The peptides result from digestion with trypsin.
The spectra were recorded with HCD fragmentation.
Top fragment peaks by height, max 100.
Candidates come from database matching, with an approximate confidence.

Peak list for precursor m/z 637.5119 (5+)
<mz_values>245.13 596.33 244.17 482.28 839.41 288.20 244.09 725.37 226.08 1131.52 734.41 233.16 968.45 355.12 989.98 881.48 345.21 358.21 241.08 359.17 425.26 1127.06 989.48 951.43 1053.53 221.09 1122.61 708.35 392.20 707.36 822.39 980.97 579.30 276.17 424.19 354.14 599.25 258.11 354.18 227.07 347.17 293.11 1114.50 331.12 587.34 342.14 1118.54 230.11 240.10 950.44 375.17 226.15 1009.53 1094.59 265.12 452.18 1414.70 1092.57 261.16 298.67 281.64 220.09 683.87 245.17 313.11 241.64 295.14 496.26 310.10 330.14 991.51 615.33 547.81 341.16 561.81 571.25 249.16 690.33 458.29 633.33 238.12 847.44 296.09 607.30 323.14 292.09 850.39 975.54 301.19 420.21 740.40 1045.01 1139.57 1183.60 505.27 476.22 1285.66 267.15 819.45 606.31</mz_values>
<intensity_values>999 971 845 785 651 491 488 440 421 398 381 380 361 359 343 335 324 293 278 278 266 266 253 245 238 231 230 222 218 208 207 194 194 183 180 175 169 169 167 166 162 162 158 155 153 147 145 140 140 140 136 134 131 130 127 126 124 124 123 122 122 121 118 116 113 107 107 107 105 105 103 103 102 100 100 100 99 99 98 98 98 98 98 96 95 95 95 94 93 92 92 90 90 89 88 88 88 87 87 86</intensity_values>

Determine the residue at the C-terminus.
Arginine, R.

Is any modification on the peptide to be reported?
None.

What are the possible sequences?
1) SDQENPFIFKSNRFQTLYENENGHIR (near certain)

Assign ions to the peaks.
596.33 (y5); 482.28 (y4); 839.41 (y7); 288.20 (y2); 725.37 (y6); 1131.52 (y9); 968.45 (y8); 989.98 (y16^2+i); 358.21 (int(PFI)); 359.17 (int(NPF)); 425.26 (y3); 1127.06 (y18^2); 989.48 (y16^2); 951.43 (y8-17); 1053.53 (y17^2); 707.36 (y6-18); 822.39 (y7-17); 980.97 (y16-17^2); 579.30 (y5-17); 354.18 (y6-18^2); 1114.50 (y9-17); 331.12 (b3); 1118.54 (y18-17^2); 950.44 (y8-18); 298.67 (y5^2); 313.11 (b3-18); 241.64 (y4^2); 420.21 (y7^2); 1045.01 (y17-17^2); 1183.60 (y19^2); 476.22 (y8-17^2)

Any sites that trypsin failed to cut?
2 (after K10 and R13).

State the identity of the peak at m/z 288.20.
What appears at m/z 288.20 is y2, namely the last 2 residues (IR), charge 1+.

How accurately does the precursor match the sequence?
Using the theoretical m/z of 637.5107, one obtains an error of +1.9 ppm.